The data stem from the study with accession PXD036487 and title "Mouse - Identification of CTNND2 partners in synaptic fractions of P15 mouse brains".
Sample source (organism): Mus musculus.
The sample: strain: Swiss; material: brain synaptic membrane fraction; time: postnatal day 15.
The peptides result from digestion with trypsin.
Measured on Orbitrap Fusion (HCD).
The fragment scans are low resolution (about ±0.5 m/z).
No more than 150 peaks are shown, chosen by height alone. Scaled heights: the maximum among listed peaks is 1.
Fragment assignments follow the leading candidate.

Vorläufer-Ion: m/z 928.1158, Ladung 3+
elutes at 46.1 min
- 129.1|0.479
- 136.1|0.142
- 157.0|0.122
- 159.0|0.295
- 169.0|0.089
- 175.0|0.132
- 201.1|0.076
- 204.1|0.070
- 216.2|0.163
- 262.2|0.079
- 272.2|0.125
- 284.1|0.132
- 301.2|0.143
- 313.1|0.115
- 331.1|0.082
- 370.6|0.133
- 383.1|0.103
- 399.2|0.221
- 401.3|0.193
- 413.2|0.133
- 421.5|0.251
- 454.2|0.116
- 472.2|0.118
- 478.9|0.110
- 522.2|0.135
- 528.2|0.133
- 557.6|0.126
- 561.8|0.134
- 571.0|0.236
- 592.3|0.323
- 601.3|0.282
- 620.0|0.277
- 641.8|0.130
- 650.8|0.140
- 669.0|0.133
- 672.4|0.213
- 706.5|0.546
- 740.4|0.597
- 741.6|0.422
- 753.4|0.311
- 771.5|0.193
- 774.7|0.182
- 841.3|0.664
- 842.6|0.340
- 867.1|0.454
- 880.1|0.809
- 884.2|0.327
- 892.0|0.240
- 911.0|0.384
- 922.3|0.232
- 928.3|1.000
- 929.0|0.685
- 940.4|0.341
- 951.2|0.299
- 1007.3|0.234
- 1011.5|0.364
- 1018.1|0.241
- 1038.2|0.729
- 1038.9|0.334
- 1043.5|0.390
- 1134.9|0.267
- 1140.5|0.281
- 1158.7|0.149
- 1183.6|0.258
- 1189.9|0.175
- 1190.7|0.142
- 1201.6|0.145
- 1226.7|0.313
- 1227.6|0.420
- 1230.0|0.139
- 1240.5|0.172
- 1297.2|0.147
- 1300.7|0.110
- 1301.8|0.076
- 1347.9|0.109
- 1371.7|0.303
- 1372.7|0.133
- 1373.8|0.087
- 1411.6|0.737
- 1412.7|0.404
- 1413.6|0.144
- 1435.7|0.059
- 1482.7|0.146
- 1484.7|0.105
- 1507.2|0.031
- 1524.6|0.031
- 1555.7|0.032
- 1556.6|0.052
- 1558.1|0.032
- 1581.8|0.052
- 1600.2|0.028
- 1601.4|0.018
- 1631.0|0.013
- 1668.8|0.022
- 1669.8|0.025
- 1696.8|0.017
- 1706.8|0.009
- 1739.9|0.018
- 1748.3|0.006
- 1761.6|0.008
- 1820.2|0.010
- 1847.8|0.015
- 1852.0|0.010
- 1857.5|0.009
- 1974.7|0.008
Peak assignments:
262.2	y2
399.2	y3
740.4	y6
841.3	y7
421.5	y7++
940.4	y8
1011.5	y9
1140.5	y10
571.0	y10++
1227.6	y11
1411.6	y13
706.5	y13++
1482.7	y14
1581.8	y15
528.2	y15+++
1668.8	y16
1739.9	y17
1226.7	y25++
331.1	b3
672.4	b6
771.5	b7
1043.5	b11
1201.6	b13
601.3	b13++
1300.7	b14
650.8	b14++
1371.7	b15
1555.7	b17
1134.9	b24++
313.1	b3-H2O
753.4	b7-H2O
641.8	b14-H2O++
157.0	y1-H2O or b3-H2O++
175.0	y1 or a2
522.2	b11++ or y15-H2O+++
1183.6	b13-H2O or b25-H2O++
1301.8	b14 13C
1372.7	b15 13C
1412.7	y13 13C
1669.8	y16 13C
Peptide call: DSKPMLVGSGAASVAPSSEAVTPEDHSR
Confidence in the match: 99%
Not ruled out: none
Mods: none
Molecular formula: C115H188N34O44S
Monoisotopic mass: 2781.3239 Da
Precursor mass error: +0.6 ppm
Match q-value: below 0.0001
Organism: Mus musculus
Precursor neutral mass: 2781.326 Da